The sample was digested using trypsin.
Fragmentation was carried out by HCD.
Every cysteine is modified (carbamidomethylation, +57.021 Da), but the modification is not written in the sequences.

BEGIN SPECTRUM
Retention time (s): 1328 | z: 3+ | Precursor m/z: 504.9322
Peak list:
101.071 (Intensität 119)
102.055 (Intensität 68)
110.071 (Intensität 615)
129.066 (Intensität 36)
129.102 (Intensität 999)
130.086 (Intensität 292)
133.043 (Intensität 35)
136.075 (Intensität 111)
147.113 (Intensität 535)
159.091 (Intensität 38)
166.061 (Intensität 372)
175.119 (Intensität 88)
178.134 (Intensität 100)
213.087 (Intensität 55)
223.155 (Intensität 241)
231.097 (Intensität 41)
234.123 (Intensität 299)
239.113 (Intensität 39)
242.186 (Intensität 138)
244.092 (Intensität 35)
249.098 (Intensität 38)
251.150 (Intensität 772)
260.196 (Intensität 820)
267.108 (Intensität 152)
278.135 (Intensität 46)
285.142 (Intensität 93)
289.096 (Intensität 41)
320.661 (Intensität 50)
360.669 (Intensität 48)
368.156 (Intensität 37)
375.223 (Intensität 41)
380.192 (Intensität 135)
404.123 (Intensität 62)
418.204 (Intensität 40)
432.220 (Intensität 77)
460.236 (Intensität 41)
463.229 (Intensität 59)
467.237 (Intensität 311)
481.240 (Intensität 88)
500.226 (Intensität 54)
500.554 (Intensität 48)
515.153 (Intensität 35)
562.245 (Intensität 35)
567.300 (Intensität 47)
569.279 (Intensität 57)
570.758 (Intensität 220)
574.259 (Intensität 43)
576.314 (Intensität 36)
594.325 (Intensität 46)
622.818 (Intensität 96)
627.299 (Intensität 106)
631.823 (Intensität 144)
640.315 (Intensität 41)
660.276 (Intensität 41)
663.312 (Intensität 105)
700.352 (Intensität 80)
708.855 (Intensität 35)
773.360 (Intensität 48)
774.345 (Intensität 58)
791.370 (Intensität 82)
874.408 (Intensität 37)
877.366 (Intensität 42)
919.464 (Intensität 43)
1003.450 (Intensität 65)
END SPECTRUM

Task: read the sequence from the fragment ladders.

At charge 3+, a precursor m/z of 504.9322 gives a neutral mass of 1511.775 Da.

y series (read from the C-terminus; start 19.018, water plus a proton):
y1 147.113: +128.095 = K
y2 260.196: +113.083 = L/I
y3 375.223: +115.027 = D
y5 663.312: +288.089 = a gap that could be C(+57.02) + Q
y6 791.370: +128.058 = Q
y7 919.464: +128.094 = K
MH+ - last y ion: 593.32 = a stretch of undetermined residues

b-ion ladder, read starting at the N-terminus, from a single proton (1.007):
b2 251.150: +250.143 = a gap that could be H + L/I
b3 380.192: +129.042 = E
b4 481.240: +101.048 = T
b5 594.325: +113.085 = L/I

So far the sequence reads <gap 250.143>ETLKQ<gap 288.089>DLK, with masses in place of the unread parts. Each L may be isoleucine.

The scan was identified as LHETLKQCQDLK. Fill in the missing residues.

- LH: calculated 250.143, observed 250.143
- C(+57.02)Q: calculated 288.089, observed 288.089
The peptide's calculated mass is 1511.777 Da.

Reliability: 99%
Matched peaks: {"y1 +K": 147.113, "y2 +L": 260.196, "y3 +D": 375.223, "y5 +CQ": 663.312, "y6 +Q": 791.370, "y7 +K": 919.464, "y7++": 460.236, "y9++ +TL": 567.300, "y10++ +E": 631.823, "y11++ +H": 700.352, "y11+++": 467.237, "b2 +LH": 251.150, "b3 +E": 380.192, "b4 +T": 481.240, "b5 +L": 594.325, "b10++": 627.299, "y1-H2O": 129.102, "y1-NH3": 130.086, "y2-H2O": 242.186, "y6-H2O": 773.360, "y6-NH3": 774.345, "y10-H2O++": 622.818, "b4-H2O": 463.229, "b5-H2O": 576.314, "a2": 223.155, "int ET-H2O": 213.087, "int ET": 231.097, "int HE-CO": 239.113, "int QD": 244.092, "int HE-H2O": 249.098, "int HE": 267.108, "int QC": 289.096, "int HET": 368.156, "int CQD": 404.123, "immonium Q": 101.071, "immonium E": 102.055, "immonium H": 110.071, "immonium C(cam)": 133.043}